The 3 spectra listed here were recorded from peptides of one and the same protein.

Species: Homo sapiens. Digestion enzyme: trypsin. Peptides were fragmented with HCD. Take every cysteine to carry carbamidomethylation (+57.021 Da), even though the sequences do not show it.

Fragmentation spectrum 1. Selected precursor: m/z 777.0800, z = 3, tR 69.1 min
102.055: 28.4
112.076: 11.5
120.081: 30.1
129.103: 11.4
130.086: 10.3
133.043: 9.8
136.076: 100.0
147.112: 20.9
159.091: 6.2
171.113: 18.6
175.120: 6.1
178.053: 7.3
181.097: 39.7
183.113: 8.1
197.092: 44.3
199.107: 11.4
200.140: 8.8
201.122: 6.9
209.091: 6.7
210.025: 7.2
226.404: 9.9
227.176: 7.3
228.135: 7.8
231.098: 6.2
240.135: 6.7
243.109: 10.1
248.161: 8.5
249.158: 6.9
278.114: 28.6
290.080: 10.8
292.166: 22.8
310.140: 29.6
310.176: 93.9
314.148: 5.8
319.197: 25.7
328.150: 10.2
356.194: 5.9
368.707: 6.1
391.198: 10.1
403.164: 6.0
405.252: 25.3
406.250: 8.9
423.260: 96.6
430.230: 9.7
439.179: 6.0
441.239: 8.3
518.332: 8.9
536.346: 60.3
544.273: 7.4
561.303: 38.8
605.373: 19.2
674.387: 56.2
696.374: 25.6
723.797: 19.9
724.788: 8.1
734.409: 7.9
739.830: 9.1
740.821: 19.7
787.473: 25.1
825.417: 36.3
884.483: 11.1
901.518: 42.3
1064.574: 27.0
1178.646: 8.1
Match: [+42.0106]-PGLLLCEPTELYNILNQATK (90%)
Explained peaks:
136.076	imm(Y)
423.260	b4
310.176	b3
536.346	b5
674.387	y6
197.092	b2
901.518	y8
181.097	int PT-H2O
561.303	y5
825.417	b7
310.140	int EPT-H2O
278.114	int YN
102.055	imm(E)
1064.574	y9
319.197	y3
696.374	b6
405.252	b4-H2O
787.473	y7
292.166	b3-H2O
147.112	y1
171.113	int GL
112.076	a1
199.107	int PT
129.103	y1-H2O
884.483	y8-NH3
290.080	int CE
130.086	y1-NH3
328.150	int EPT
391.198	int LYN
243.109	int NQ
133.043	imm(C(cam))
430.230	y4-NH3
518.332	b5-H2O
200.140	int NI-CO
248.161	y2
228.135	int NI
544.273	y5-NH3
227.176	int LL
231.098	int TE
403.164	int LCE
356.194	int LNQ
314.148	int NQA

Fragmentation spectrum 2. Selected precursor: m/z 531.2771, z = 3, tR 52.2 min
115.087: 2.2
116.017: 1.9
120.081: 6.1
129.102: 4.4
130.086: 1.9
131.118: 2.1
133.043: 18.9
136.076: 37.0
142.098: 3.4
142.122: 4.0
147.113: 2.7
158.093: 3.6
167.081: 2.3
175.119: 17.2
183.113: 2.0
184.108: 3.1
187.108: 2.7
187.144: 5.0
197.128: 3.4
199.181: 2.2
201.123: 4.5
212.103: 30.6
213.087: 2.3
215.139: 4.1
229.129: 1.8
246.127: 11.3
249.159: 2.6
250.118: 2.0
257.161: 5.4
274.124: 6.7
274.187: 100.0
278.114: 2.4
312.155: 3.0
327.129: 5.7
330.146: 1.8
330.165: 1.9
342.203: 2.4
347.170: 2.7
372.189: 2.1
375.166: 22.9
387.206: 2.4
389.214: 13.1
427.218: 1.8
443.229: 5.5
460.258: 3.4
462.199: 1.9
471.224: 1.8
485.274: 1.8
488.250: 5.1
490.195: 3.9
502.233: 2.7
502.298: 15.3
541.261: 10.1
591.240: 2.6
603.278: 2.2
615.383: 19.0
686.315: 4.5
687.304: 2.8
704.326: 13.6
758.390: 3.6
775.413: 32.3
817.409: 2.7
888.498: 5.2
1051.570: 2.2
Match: LTDPNYLCLLDVR (99%)
Explained peaks:
274.187	y2
136.076	imm(Y)
775.413	y6
212.103	int PN
375.166	int PNY
615.383	y5
133.043	imm(C(cam))
175.119	y1
502.298	y4
704.326	b6
389.214	y3
246.127	int LC-CO
541.261	b5
274.124	int LC
327.129	int DPN
257.161	y2-NH3
888.498	y7
488.250	int PNYL
187.144	a2
686.315	b6-H2O
215.139	b2
490.195	int DPNY
758.390	y6-NH3
158.093	y1-NH3
197.128	b2-H2O
184.108	int PN-CO
312.155	b3-H2O
687.304	b6-NH3
502.233	int CLLD
817.409	b7
387.206	int LCL
342.203	int LLD
278.114	int NY
213.087	int DP
1051.570	y8
372.189	y3-NH3
250.118	int NY-CO
330.165	b3
485.274	y4-NH3
427.218	b4

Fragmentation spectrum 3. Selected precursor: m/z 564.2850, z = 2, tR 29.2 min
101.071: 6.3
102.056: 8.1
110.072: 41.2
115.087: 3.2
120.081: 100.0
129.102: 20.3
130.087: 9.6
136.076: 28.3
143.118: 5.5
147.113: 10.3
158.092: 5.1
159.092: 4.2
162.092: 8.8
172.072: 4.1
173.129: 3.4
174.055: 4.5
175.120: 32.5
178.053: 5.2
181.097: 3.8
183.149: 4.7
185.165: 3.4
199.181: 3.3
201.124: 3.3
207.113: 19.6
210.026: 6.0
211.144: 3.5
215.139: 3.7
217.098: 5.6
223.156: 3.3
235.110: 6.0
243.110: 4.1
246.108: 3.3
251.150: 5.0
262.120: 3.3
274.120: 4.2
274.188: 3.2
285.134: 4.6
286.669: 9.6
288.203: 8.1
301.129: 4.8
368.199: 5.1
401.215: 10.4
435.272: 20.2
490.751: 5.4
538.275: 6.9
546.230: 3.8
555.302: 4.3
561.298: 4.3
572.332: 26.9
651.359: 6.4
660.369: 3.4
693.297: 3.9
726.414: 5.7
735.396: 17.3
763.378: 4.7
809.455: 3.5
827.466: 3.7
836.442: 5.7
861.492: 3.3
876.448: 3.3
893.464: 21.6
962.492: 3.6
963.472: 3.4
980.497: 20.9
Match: FSGTYHFLR (99%)
Explained peaks:
120.081	imm(F)
110.072	imm(H)
175.120	y1
136.076	imm(Y)
572.332	y4
893.464	y7
980.497	y8
435.272	y3
207.113	a2
735.396	y5
286.669	y4(2+)
288.203	y2
235.110	b2
836.442	y6
217.098	b2-H2O
490.751	y8(2+)
158.092	y1-NH3
368.199	y5(2+)
301.129	int YH
285.134	int HF
555.302	y4-NH3
274.120	b3-H2O
693.297	b6
962.492	y8-H2O
963.472	y8-NH3
246.108	int SGT

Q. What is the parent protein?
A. Serine/threonine/tyrosine-interacting-like protein 1 (STYXL1, Q9Y6J8).

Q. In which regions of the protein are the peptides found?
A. PGLLLCEPTELYNILNQATK (2-21), LTDPNYLCLLDVR (25-37), FSGTYHFLR (134-142).

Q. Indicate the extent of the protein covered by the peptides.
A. They cover 13% of the protein, 42 of its 313 residues.